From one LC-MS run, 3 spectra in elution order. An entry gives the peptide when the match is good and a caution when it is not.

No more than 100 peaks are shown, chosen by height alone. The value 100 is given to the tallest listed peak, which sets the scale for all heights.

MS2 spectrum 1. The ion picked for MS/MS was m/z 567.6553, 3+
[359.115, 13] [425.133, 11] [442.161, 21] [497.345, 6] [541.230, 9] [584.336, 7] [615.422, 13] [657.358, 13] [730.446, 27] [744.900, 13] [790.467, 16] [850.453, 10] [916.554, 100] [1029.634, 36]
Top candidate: IVDNETISVDGK[Carbamidomethyl]LIK
Probability correct: 0.35
Other possibilities: something unlisted (0.65)
Fragment assignments:
* 615.422 = y5
* 730.446 = y6
* 744.900 = y13^2
* 916.554 = y8
* 1029.634 = y9

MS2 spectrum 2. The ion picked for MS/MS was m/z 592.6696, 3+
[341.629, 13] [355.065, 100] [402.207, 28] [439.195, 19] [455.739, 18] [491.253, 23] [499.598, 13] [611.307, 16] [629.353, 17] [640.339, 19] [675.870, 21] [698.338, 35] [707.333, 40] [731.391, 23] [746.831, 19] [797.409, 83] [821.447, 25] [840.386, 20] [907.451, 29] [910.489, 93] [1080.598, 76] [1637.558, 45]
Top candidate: IAIQAGAAGIIVSNH[Carbamidomethyl]GAR
Probability correct: 0.35
Other possibilities: something unlisted (0.65)
Fragment assignments:
* 611.307 = y5
* 675.870 = y14^2
* 698.338 = y6
* 731.391 = y15-17^2
* 797.409 = y7
* 910.489 = y8
* 1080.598 = y10

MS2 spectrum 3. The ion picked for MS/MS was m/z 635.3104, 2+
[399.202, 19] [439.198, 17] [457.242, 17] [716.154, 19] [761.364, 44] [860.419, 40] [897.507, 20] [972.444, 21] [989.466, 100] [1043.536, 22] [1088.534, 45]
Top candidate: KAEQW[Trp->Kynurenin]NVEVY
Probability correct: 0.85
Other possibilities: something unlisted (0.15)
Fragment assignments:
* 457.242 = b4
* 761.364 = b6
* 860.419 = b7
* 972.444 = b8-17
* 989.466 = b8
* 1088.534 = b9

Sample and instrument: The sample originates from Arabidopsis thaliana. Conditions of this sample: strain: Col-0; time: 2.5 weeks growth; medium: soil, 16 hour photoperiod. Digestion: trypsin. The instrument used was Q Exactive.